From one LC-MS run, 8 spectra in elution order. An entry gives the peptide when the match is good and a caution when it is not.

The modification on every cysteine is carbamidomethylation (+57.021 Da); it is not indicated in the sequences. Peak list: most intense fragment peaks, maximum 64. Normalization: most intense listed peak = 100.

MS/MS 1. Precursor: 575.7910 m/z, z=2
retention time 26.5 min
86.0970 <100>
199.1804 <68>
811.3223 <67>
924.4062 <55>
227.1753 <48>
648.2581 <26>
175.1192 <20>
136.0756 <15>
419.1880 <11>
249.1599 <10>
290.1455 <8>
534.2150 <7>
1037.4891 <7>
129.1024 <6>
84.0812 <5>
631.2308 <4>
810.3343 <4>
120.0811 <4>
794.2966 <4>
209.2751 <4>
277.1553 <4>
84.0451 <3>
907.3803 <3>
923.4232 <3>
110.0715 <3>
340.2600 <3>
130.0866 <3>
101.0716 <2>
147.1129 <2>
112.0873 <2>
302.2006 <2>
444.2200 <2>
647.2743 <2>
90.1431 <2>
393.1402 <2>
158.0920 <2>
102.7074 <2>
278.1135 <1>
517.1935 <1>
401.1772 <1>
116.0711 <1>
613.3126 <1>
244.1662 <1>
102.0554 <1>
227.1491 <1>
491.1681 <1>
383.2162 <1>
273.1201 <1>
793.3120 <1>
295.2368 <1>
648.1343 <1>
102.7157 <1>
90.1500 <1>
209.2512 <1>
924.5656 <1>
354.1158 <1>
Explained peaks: 86.10: L/I immonium, 199.18: a2, 811.32: y6, 924.41: y7, 227.18: b2, 648.26: y5, 175.12: y1, 136.08: Y immonium, 419.19: y3, 249.16: internal-IY-CO, 290.15: y2, 534.22: y4, 1037.49: y8, 631.23: y5-NH3, 794.30: y6-NH3, 277.16: internal-IY, 84.05: E-H2O immonium, 907.38: y7-NH3, 340.26: b3, 112.09: R-NH3 immonium, 393.14: internal-YND, 158.09: y1-NH3, 278.11: internal-YN, 517.19: y4-NH3, 401.18: y3-H2O, 102.06: E immonium, 273.12: y2-NH3, 793.31: y6-H2O
Best candidate: LLIYNDEN[Deamidated]R, high, 99%
Monoisotopic mass: 1149.5666 Da
Share of listed intensity explained: 89%
Protein: Ig-like domain-containing protein (A0A452QJG8)
Protein positions: 72-80
Observed mass: 1149.567 Da

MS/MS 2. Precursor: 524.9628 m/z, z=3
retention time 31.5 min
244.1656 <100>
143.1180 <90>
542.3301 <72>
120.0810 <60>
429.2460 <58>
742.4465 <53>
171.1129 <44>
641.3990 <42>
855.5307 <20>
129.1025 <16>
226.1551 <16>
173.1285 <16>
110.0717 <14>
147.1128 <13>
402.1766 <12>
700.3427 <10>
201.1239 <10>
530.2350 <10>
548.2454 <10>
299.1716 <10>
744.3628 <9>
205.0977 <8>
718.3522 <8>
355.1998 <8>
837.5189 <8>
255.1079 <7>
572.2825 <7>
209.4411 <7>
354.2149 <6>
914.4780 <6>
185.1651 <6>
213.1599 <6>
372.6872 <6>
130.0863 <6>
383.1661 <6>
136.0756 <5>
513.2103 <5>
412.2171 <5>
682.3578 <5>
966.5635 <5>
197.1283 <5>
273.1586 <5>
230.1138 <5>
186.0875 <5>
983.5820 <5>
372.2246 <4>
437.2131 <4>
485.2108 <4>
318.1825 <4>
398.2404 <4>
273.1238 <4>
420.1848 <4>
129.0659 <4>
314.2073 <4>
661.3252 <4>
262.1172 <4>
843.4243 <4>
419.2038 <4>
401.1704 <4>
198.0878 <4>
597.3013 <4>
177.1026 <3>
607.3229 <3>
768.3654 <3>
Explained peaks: 244.17: y2, 143.12: a2, 542.33: y5, 120.08: F immonium, 429.25: y4, 742.45: y7, 171.11: b2, 641.40: y6, 855.53: y8, 129.10: y1-H2O, 226.16: y2-H2O, 173.13: internal-TV-CO, 147.11: y1, 700.34: b8-H2O, 201.12: internal-TV, 299.17: internal-LGQ, 205.10: internal-FG, 718.35: b8, 355.20: y3-NH3, 837.52: y8-H2O, 572.28: b7-H2O, 354.21: y3-H2O, 914.48: b10-H2O, 185.17: internal-VL-CO, 213.16: internal-VL, 130.09: y1-NH3, 412.22: y4-NH3, 966.56: y9-NH3, 230.11: internal-TQ, 186.09: internal-GQ, 983.58: y9, 372.22: y3, 318.18: b3, 398.24: internal-VLGQ, 314.21: internal-LTV, 262.12: internal-FGG, 177.10: internal-FG-CO
Best candidate: AVFGGGTQLTVLGQPK, high, 99%
Monoisotopic mass: 1571.8671 Da
Share of listed intensity explained: 83%
Observed mass: 1571.867 Da

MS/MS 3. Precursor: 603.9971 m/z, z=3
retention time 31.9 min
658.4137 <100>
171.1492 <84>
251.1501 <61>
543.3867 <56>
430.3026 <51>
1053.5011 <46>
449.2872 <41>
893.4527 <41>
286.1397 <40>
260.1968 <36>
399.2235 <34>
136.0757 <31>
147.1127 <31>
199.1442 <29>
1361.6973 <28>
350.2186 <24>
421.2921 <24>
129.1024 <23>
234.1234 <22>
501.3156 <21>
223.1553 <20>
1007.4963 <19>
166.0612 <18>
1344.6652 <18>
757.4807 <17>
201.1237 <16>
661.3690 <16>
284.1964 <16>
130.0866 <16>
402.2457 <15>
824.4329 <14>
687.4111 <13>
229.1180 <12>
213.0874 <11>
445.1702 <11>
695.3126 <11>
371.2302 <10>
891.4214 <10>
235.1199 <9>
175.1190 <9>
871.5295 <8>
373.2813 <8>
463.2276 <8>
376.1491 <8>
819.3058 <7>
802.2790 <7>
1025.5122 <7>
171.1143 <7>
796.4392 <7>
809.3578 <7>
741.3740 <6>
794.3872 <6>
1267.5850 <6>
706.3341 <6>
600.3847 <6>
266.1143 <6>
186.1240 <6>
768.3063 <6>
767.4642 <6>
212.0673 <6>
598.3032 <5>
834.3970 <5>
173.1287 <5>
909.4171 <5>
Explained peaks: 658.41: y6, 171.15: a2, 251.15: internal-LH, 543.39: y5, 430.30: y4, 1053.50: b9, 449.29: b4, 286.14: internal-DIG, 260.20: y2, 399.22: internal-DIGL, 136.08: Y immonium, 147.11: y1, 199.14: b2, 1361.70: y12, 350.22: internal-VLH, 421.29: a4, 129.10: y1-H2O, 223.16: internal-LH-CO, 1344.67: y12-NH3, 757.48: y7, 201.12: internal-DI-CO, 661.37: b6, 284.20: internal-IGL, 130.09: y1-NH3, 824.43: b7, 229.12: internal-DI, 213.09: internal-PD, 235.12: internal-HP, 871.53: y8, 373.28: y3, 463.23: internal-LHPD, 376.15: internal-PDY, 1025.51: a9, 171.11: internal-IG, 796.44: a7, 741.37: y13-NH3++, 1267.59: b11
Best candidate: VVLHPDYS[Formyl]NVDIGLIK, fairly high, 90%
Monoisotopic mass: 1808.9673 Da
Share of listed intensity explained: 77%
Observed mass: 1808.969 Da

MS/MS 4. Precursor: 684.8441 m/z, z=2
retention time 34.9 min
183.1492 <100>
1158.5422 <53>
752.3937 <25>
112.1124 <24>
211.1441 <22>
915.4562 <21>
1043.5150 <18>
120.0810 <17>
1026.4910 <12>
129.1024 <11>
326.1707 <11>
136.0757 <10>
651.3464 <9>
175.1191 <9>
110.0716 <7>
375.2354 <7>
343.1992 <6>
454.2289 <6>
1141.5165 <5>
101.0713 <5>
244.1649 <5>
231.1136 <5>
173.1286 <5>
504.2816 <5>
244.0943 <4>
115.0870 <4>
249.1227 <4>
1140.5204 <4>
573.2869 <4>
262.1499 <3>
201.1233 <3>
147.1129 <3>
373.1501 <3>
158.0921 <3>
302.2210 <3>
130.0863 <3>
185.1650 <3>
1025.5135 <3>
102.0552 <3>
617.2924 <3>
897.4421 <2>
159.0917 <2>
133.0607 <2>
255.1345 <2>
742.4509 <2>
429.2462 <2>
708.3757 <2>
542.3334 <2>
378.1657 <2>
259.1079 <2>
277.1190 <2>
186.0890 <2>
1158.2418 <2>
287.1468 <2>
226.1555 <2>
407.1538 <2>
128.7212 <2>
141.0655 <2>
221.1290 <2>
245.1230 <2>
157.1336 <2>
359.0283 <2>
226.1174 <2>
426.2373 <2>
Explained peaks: 183.15: a2, 1158.54: y9, 752.39: y6, 211.14: b2, 915.46: y7, 1043.52: y8, 120.08: F immonium, 1026.49: y8-NH3, 326.17: b3, 136.08: Y immonium, 651.35: y5, 175.12: y1, 375.24: y3, 454.23: b4, 1141.52: y9-NH3, 101.07: Q immonium, 231.11: internal-TF-H2O, 173.13: internal-LS-CO, 504.28: y4, 244.09: internal-DQ, 249.12: internal-TF, 262.15: y2, 201.12: internal-LS, 158.09: y1-NH3, 1025.51: y8-H2O, 102.06: E immonium, 617.29: b5, 897.44: y7-H2O, 378.17: internal-TFE, 259.11: internal-FE-H2O, 277.12: internal-FE, 407.15: internal-DQY, 221.13: internal-TF-CO, 245.12: y2-NH3, 426.24: a4
Best candidate: [Delta:H(2)C(2)]-AIDQYTFELSR, medium, 65%
Observed mass: 1367.674 Da

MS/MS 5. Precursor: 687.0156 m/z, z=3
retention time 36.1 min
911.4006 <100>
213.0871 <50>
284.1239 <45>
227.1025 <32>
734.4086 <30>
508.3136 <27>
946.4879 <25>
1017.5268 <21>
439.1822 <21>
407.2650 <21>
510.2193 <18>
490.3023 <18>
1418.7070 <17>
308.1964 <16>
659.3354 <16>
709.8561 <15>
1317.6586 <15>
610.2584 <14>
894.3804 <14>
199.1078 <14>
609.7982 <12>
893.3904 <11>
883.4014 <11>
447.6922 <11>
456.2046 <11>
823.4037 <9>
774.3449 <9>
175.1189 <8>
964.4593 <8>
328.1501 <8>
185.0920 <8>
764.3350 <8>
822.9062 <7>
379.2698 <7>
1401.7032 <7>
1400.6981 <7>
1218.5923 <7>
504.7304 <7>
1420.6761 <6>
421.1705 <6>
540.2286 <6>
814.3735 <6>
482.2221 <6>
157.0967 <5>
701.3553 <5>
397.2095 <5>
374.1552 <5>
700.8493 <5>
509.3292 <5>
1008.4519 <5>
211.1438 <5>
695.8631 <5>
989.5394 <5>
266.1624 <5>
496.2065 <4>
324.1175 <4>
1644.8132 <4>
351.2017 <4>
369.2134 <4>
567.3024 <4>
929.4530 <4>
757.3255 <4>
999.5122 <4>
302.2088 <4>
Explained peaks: 911.40: b8, 213.09: internal-PD, 284.12: internal-PDA, 227.10: internal-PE, 508.31: internal-PPLVT, 439.18: internal-PEPD, 407.27: internal-PPLV, 510.22: internal-PEPDA, 1418.71: b13, 308.20: internal-PPL, 659.34: b12++, 709.86: b13++, 1317.66: b12, 610.26: b5, 894.38: b8-NH3, 199.11: internal-TP, 609.80: b11++, 893.39: b8-H2O, 883.40: a8, 447.69: b8-NH3++, 456.20: b8++, 823.40: b15++ M+1, 964.46: b18++, 328.15: internal-TPE, 185.09: internal-PD-CO, 764.34: b7, 822.91: b15++, 1401.70: b13-H2O M+1, 1400.70: b13-H2O, 1218.59: b11, 504.73: b9++, 701.36: b13-H2O++ M+1, 397.21: y4-H2O, 374.16: b7-NH3++, 700.85: b13-H2O++, 1008.45: b9, 211.14: internal-PL, 266.16: b2, 1644.81: b15
Best candidate: HKDDNPGFPPLVTPEPDAL, fairly high, 90%
Monoisotopic mass: 2058.0058 Da
Share of listed intensity explained: 75%
Observed mass: 2058.025 Da

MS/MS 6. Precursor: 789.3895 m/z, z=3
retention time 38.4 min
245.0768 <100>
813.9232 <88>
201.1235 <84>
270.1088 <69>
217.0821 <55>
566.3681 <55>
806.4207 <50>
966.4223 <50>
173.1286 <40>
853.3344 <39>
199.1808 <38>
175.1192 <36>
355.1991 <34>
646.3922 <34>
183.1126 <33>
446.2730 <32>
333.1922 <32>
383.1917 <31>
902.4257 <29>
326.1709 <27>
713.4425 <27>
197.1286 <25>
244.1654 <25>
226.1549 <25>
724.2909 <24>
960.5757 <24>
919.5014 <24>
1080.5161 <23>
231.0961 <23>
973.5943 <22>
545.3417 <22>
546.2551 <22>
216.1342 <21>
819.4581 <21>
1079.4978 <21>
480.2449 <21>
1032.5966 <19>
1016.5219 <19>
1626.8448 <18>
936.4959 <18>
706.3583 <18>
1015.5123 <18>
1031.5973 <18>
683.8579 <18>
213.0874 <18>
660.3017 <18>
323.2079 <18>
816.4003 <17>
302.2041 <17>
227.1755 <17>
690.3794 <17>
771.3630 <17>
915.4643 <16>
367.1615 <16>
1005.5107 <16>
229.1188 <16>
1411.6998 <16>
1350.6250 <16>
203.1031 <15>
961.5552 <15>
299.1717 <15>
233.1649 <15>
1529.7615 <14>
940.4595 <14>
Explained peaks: 201.12: b2, 966.42: y7, 173.13: a2, 853.33: y6, 183.11: b2-H2O, 333.19: y2, 902.43: y15-H2O++, 724.29: y5, 1079.50: y8, 1016.52: y8-CH4SO M+1, 1015.51: y8-CH4SO, 771.36: b7-NH3
Best candidate: ISQLTNMGPTELLIEM[Oxidation]EDWK isolated at M+2, fairly high, 90%
Monoisotopic mass: 2363.1389 Da
Share of listed intensity explained: 23%
Observed mass: 2365.147 Da (M+2 peak)

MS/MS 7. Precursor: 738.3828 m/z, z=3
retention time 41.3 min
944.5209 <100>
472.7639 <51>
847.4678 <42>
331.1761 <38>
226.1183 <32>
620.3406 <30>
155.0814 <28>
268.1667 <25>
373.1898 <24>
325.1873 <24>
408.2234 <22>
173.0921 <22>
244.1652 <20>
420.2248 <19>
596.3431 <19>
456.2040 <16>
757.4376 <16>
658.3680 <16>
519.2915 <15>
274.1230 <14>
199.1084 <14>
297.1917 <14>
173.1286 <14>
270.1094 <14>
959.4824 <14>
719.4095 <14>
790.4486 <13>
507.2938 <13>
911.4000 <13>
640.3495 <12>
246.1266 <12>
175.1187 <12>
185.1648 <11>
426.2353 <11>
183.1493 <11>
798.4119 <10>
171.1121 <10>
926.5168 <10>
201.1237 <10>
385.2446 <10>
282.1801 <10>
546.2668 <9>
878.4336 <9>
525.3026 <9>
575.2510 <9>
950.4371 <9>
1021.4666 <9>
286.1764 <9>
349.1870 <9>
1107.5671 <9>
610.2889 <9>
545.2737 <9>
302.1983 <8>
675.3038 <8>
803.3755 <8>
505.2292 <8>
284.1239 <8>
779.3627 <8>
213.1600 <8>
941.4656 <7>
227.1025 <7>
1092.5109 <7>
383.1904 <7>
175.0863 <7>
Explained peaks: 944.52: y9, 472.76: y9++, 847.47: y8, 331.18: y2-H2O, 226.12: internal-PGA, 620.34: y5, 155.08: b2-H2O, 268.17: b3-H2O, 373.19: internal-LVC, 325.19: internal-PGAV, 173.09: b2, 420.22: y3, 519.29: y4, 274.12: internal-CL, 173.13: internal-VT-CO, 959.48: b9, 719.41: y6, 790.45: y7, 640.35: b6-H2O, 246.13: internal-CL-CO, 185.16: internal-LV-CO, 426.24: internal-PGAVT, 171.11: internal-AV, 926.52: y9-H2O, 201.12: internal-VT, 385.24: b4, 525.30: internal-PGAVTV, 286.18: b3, 349.19: y2, 545.27: b5, 213.16: internal-LV
Best candidate: ATLVCLVSDFYPGAVTVAW[Oxidation]K, medium, 75%
Observed mass: 2212.127 Da

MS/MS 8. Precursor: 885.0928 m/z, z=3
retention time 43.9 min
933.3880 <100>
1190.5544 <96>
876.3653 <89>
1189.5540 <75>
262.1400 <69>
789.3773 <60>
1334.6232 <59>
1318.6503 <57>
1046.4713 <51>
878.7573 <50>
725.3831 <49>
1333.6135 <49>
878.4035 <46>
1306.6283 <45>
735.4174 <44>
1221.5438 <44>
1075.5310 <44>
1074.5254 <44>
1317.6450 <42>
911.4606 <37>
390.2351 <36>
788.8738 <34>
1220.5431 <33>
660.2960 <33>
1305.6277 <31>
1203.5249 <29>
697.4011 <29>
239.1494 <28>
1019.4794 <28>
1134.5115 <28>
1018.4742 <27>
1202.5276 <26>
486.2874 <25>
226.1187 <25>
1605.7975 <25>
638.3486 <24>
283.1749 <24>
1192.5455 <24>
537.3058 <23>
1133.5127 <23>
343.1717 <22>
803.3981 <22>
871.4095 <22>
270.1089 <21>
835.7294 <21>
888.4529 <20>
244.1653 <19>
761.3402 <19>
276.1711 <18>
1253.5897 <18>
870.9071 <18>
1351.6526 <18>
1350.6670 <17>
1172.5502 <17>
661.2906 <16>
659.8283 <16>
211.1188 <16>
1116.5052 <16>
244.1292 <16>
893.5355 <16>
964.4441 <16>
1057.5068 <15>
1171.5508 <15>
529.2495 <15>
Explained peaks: 789.38: b15++, 1318.65: b12-NH3 M+1, 878.76: precursor-H2O+++, 1075.53: y10, 1317.65: b12-NH3, 1253.59: b24++, 1057.51: y10-H2O
Best candidate: VEFLECSAKGGRGDAGSAN[Deamidated]IQDLEK isolated at M+1, very low, 25%; or VEFLECSAKGGRGDAGSANIQ[Deamidated]DLEK isolated at M+1, very low, 10%
Observed mass: 2652.257 Da (M+1 peak)

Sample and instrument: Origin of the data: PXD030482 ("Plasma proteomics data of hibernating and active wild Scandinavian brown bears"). The origin of the sample is Ursus arctos arctos. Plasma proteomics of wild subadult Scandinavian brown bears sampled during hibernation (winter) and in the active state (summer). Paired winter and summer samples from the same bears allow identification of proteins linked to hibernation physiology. Experimental condition: material: blood plasma (EDTA); extract: 50K MWCO filter permeate. Protease: trypsin. Acquisition details: instrument Q Exactive HF, fragmentation HCD.